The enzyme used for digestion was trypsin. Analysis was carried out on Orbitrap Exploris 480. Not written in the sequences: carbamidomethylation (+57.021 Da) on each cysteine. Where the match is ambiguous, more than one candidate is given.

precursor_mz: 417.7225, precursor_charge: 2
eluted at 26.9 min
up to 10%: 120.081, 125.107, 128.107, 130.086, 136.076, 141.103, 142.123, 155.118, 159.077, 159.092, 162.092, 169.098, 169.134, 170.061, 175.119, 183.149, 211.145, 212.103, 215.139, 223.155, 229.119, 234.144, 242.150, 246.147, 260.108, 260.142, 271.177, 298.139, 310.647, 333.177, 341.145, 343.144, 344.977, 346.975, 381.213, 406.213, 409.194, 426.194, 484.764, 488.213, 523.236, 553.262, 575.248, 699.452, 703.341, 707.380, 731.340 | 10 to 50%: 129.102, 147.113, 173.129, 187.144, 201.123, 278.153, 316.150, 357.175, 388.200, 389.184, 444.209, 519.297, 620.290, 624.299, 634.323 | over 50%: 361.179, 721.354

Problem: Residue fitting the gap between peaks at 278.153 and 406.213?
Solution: Measured gap 128.060 versus residue mass 128.059: a match to glutamine (Q).

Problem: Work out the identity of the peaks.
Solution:
ion	m/z
y(1) +K	147.113
y(2) +M	278.153
y(3) +Q	406.213
y(4) +I	519.297
y(5) +D	634.323
y(6) +S	721.354
y(6)^2	361.179
b(2) +LS	201.123
b(3) +D	316.150
y(1)-H2O	129.102
y(1)-NH3	130.086
y(2)-H2O	260.142
y(3)-H2O	388.200
y(3)-NH3	389.184
y(6)-H2O	703.341
b(3)-H2O	298.139
a(2)	173.129
int. DI	229.119
int. IQ	242.150
int. QM	260.108
int. DIQ	357.175
int. SDIQ	444.209
int. DIQM	488.213

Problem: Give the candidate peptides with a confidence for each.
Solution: LSDIQMK (0.99)

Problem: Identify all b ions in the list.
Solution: b2 and b3.

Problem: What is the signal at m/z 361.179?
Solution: m/z 361.179 = y(6)^2; the last 6 residues (SDIQMK), charge 2+.

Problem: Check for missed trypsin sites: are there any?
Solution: None were missed.